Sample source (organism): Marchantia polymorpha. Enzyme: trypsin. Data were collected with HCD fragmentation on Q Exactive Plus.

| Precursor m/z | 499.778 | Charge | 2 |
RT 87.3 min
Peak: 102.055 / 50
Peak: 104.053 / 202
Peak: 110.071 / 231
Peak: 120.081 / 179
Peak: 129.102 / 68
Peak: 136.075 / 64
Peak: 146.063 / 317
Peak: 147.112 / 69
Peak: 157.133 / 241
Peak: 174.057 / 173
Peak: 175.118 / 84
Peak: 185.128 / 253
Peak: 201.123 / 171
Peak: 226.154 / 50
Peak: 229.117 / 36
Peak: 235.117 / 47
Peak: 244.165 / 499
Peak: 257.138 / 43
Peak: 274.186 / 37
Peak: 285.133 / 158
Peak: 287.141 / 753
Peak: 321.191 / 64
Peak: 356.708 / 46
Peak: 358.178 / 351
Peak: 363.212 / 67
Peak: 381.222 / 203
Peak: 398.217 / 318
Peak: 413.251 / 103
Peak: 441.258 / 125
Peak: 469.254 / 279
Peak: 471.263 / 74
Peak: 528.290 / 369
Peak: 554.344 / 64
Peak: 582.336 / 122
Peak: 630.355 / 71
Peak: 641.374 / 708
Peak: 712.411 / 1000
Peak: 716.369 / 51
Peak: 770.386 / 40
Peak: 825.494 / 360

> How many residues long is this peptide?
Number of residues: 8.

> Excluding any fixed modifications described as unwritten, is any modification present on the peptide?
The answer is yes: acetylation on the N-terminus.

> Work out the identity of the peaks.
104.053 imm. M, 110.071 imm. H, 120.081 imm. F, 129.102 y1-H2O, 146.063 a1, 147.112 y1, 157.133 internal LA-CO, 174.057 b1, 185.128 internal LA, 226.154 y2-H2O, 235.117 internal HP, 244.165 y2, 257.138 internal FH-CO, 285.133 internal FH, 287.141 b2, 321.191 y5++, 356.708 y6++, 358.178 b3, 363.212 y3-H2O, 381.222 y3, 398.217 internal LFH, 413.251 y7++, 469.254 internal ALFH, 471.263 b4, 528.290 y4, 641.374 y5, 712.411 y6, 825.494 y7

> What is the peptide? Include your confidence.
[Acetyl]-MLALFHPK
Certainty: 99%

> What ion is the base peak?
Peak m/z 712.411 -> y6: the last 6 residues (ALFHPK), charge 1+.